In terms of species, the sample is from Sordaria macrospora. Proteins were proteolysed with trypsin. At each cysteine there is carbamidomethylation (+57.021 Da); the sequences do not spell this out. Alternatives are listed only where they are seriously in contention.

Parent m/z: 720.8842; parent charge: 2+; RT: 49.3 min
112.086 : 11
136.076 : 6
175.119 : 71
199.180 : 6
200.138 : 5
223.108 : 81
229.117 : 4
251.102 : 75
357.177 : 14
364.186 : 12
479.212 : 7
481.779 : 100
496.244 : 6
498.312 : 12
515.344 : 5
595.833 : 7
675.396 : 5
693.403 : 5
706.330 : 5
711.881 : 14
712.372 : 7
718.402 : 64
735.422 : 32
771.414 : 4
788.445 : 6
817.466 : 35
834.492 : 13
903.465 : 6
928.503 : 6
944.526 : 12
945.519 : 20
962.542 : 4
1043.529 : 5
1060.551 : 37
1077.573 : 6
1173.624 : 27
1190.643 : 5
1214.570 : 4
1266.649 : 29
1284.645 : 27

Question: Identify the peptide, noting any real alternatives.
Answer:
1. SYLDQVGYALRR, firm, 99%

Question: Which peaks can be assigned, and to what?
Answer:
m/z 112.086: R-NH3 immonium
m/z 136.076: Y immonium
m/z 175.119: y1+
m/z 223.108: a2+
m/z 229.117: int(LD)
m/z 251.102: b2+
m/z 357.177: int(LDQ)
m/z 364.186: b3+
m/z 479.212: b4+
m/z 481.779: y8++
m/z 498.312: y4-NH3+
m/z 515.344: y4+
m/z 595.833: y10++
m/z 706.330: b6+
m/z 711.881: precursor-H2O++
m/z 712.372: precursor-NH3++
m/z 718.402: y6-NH3+
m/z 735.422: y6+
m/z 817.466: y7-NH3+
m/z 834.492: y7+
m/z 945.519: y8-NH3+
m/z 962.542: y8+
m/z 1060.551: y9-NH3+
m/z 1077.573: y9+
m/z 1173.624: y10-NH3+
m/z 1190.643: y10+
m/z 1266.649: b11+

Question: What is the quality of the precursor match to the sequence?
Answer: By calculation the m/z is 720.8833, which means an error of +1.2 ppm.

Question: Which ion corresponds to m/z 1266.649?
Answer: m/z 1266.649 corresponds to b11+, i.e. the first 11 residues (SYLDQVGYALR), charge 1+.